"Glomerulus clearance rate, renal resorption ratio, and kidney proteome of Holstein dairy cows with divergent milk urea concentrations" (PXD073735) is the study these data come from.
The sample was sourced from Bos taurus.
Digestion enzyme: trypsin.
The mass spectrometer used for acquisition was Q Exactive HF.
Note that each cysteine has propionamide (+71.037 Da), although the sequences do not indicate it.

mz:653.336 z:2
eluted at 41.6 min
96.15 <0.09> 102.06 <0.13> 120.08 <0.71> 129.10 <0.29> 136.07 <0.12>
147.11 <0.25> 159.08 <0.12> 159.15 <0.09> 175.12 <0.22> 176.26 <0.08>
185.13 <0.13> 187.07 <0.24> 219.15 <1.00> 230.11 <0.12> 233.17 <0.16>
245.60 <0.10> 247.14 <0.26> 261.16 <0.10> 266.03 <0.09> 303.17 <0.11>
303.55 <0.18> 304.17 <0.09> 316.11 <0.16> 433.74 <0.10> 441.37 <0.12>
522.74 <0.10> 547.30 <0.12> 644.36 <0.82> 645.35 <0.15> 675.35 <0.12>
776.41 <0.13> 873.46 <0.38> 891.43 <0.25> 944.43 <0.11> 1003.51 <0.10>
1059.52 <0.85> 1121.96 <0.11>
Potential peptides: {"FVGETQPMIQR": "99%"}
Explained intensity: 64%
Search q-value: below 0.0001
Measured neutral mass: 1304.657 Da
Order not fixed by the main ion series: F1-V2, T5-Q6, M8-I9
Peaks accounted for: 102.06 imm. E, 120.08 imm. F, 159.08 int(GE-28), 175.12 y1, 187.07 int(GE), 219.15 a2, 230.11 int(TQ), 247.14 b2, 303.17 y2, 304.17 b3, 547.30 y4, 644.36 y5, 873.46 y7, 1003.51 b9, 1059.52 y9